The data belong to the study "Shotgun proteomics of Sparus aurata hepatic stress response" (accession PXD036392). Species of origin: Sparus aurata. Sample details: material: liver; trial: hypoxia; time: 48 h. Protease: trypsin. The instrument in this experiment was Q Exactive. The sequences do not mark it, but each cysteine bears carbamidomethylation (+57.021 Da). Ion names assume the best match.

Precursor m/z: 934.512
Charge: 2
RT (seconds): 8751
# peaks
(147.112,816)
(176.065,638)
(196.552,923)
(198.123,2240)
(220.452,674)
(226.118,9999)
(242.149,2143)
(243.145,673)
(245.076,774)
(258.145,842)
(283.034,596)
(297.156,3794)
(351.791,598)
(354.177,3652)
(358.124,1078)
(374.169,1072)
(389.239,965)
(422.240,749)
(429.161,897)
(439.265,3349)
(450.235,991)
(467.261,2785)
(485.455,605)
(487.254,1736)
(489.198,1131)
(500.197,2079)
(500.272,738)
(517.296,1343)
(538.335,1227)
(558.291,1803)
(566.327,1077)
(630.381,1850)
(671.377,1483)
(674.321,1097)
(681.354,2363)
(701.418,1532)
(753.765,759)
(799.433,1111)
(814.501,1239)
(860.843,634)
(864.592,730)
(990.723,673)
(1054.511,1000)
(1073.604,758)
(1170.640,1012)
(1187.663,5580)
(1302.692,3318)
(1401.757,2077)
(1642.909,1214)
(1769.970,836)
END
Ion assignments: 147.112 is y1 +K, 389.239 is y3 +LE, 517.296 is y4 +Q, 630.381 is y5 +L, 701.418 is y6 +A, 814.501 is y7 +L, 1187.663 is y10 +PFE, 1302.692 is y11 +D, 1401.757 is y12 +V, 1642.909 is y15 +AGI, 226.118 is b2 +PQ, 297.156 is b3 +A, 354.177 is b4 +G, 467.261 is b5 +I, 566.327 is b6 +V, 681.354 is b7 +D, 1054.511 is b10 +PFE, 258.145 is y2-H2O, 500.272 is y4-NH3, 1170.640 is y10-NH3, 450.235 is b5-NH3, 198.123 is a2, 439.265 is a5, 538.335 is a6, 242.149 is LQ internal, 374.169 is PFE internal, 487.254 is PFEL internal, 489.198 is DPFE internal, 558.291 is PFELA internal, 671.377 is PFELAL internal
Match: PQAGIVDPFELALQLEK
Confidence in the match: firm, 99%
PTMs: none
Chemical formula: C86H138N20O26
Matched intensity: 79%
From protein: Arsenite methyltransferase (AS3MT, A0A671TYC6)
Observed mass: 1867.009 Da